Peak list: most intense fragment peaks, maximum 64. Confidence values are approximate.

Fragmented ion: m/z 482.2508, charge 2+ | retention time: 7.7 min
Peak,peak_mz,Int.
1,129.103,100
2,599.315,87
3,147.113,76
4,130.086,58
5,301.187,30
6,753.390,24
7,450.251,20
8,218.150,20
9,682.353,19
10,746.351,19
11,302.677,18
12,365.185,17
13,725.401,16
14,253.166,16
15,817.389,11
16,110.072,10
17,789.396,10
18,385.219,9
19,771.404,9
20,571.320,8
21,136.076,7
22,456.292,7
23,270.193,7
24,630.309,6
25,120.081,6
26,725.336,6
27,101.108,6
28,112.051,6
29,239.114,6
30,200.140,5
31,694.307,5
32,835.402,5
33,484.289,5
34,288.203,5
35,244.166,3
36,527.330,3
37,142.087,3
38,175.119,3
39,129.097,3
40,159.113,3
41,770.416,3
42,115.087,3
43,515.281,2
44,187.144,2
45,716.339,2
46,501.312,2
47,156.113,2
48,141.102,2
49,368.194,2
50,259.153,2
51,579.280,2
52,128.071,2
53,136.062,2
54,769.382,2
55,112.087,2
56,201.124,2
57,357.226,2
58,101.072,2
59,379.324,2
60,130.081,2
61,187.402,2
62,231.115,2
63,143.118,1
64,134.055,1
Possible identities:
#1 IRDVDM(ox)AK	0.99
Formula: C39H70N12O14S
Theoretical neutral mass: 962.4855 Da
Backbone bonds with an ion: 6 of 7
Order taken from the database: I1-R2
Peak identities: 101.11: immonium K, 112.09: immonium R-NH3, 129.10: y1-H2O, 130.09: y1-NH3, 147.11: y1, 200.14: y2-H2O, 201.12: y2-NH3, 218.15: y2, 253.17: b2-NH3, 270.19: b2, 301.19: y3-CH4SO, 357.23: a3, 365.19: y3, 368.19: b3-NH3, 385.22: b3, 450.25: prec-CH4SO^2+, 456.29: a4, 484.29: b4, 515.28: y5-CH4SO, 571.32: a5, 579.28: y5, 599.32: b5, 630.31: y6-CH4SO, 682.35: b6-CH4SO, 694.31: y6, 746.35: b6, 753.39: b7-CH4SO, 789.40: a7, 817.39: b7

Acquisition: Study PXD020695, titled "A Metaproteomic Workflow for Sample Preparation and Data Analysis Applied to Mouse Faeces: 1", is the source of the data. Recorded for this sample: organism: mouse gut metagenome; material: faeces. Protein cleavage by trypsin. Spectra were acquired by HCD fragmentation; the instrument was Q Exactive HF.